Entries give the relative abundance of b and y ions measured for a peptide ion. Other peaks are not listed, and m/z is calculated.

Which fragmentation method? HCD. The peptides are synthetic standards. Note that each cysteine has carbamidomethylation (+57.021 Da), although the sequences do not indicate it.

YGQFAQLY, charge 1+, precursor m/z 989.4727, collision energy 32
182.081(18) y1
221.092(11) b2
295.165(11) y2
349.151(100) b3
423.224(5) y3
496.219(22) b4
567.256(33) b5
695.315(16) b6
808.399(9) b7

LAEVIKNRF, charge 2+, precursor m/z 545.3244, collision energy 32
166.086(3) y1
185.128(58) b2
282.666(1) y4++
314.171(55) b3
322.187(3) y2
339.208(9) y5++
388.742(18) y6++
413.239(22) b4
436.230(28) y3
453.264(43) y7++
462.785(4) b8++
488.782(66) y8++
526.324(2) b5
564.325(74) y4
677.409(100) y5
776.478(56) y6
905.520(58) y7
976.557(22) y8

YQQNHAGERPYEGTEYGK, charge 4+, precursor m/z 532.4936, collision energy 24
147.113(4) y1
204.134(4) y2
292.129(23) b2
336.148(10) b5++
367.198(5) y3
371.667(7) b6++
486.228(3) y13+++
491.888(2) b12+++
496.240(4) y4
531.915(92) y14+++
534.231(2) b4
542.750(2) b9++
569.929(12) y15+++
612.615(100) y16+++
654.309(2) y6
655.301(45) y17+++
693.320(27) y12++
728.839(17) y13++
737.329(2) b12++
742.327(2) b6
797.368(1) y14++
816.363(3) b14++
854.390(2) y15++
880.885(9) b15++

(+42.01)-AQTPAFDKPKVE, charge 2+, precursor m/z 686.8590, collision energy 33
148.060(7) y1
242.114(100) b2
247.129(7) y2
343.161(22) b3
375.224(5) y3
431.737(3) y7++
440.214(1) b4
467.256(4) y8++
472.277(31) y4
511.251(2) b5
515.782(45) y9++
566.306(11) y10++
600.372(19) y5
613.332(4) b11++
630.335(1) y11++
715.398(13) y6
862.467(16) y7
933.504(13) y8
1030.557(65) y9
1131.604(8) y10

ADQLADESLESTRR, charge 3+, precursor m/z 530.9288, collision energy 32
175.119(5) y1
187.071(14) b2
260.154(2) y4++
315.130(15) b3
381.217(1) y6++
424.733(10) y7++
428.214(2) b4
489.254(32) y8++
519.300(2) y4
546.768(29) y9++
582.286(100) y10++
638.828(62) y11++
702.857(19) y12++
760.371(9) y13++

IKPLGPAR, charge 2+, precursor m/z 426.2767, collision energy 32
175.119(2) y1
242.186(6) b2
305.687(27) y6++
343.209(2) y3
369.735(6) y7++
400.230(18) y4
513.314(9) y5
610.367(100) y6

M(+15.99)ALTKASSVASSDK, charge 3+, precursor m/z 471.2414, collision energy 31
147.113(28) y1
219.080(21) b2
254.124(3) y5++
262.140(12) y2
303.658(3) y6++
332.164(14) b3
349.172(17) y3
360.191(4) b7++
403.707(2) b8++
436.204(49) y4
490.256(23) y10++
507.241(100) y5
532.276(2) b11++
540.780(24) y11++
561.307(1) b5
597.322(25) y12++
606.309(25) y6
632.344(3) b6
632.841(25) y13++
693.341(20) y7
719.376(7) b7
780.373(26) y8
806.408(7) b8
851.411(32) y9
905.476(2) b9
979.505(6) y10
1080.553(2) y11

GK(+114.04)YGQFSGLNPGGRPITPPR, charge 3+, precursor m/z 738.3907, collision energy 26
300.167(21) b2
369.224(1) y3
463.230(16) b3
520.251(3) b4
524.307(13) y10++
581.328(7) y11++
637.870(2) y12++
648.310(6) b5
666.381(11) y13++
680.409(2) y6
709.897(30) y14++
767.381(2) b14++
783.431(34) y15++
795.378(5) b6
847.460(13) y16++
875.971(69) y17++
882.410(3) b7
957.503(100) y18++
1052.516(2) b9
1166.559(2) b10

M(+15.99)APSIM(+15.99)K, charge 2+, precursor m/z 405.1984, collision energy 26
147.113(6) y1
219.080(35) b2
294.148(12) y2
296.162(37) y5++
407.232(6) y3
494.264(11) y4
516.249(2) b5
591.317(100) y5
662.354(8) y6